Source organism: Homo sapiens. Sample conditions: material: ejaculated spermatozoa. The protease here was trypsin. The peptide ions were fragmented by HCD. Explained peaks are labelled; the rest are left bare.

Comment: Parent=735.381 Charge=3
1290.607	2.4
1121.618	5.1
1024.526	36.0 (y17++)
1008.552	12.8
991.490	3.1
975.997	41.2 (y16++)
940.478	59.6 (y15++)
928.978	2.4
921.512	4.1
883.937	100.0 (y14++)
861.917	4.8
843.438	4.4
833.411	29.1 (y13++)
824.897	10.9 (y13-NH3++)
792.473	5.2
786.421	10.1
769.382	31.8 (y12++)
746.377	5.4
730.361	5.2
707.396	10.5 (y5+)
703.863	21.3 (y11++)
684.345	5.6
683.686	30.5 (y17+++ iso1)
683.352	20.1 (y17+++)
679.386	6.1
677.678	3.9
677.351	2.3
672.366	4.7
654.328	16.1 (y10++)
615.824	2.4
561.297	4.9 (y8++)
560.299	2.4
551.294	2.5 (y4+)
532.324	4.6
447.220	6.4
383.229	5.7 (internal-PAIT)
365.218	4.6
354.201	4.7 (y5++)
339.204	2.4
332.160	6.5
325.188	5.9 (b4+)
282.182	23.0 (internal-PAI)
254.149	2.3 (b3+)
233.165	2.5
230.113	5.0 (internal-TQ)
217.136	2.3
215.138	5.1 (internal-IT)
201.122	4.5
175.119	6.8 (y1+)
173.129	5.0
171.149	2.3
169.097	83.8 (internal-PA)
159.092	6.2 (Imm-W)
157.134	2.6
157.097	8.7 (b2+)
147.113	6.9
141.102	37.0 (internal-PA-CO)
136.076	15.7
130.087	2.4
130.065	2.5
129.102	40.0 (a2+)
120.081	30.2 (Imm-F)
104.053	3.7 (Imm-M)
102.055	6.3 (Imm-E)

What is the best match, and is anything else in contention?
GVPAITQMVGELWDRFQTR
Probability: 0.99
Alternative assignments: none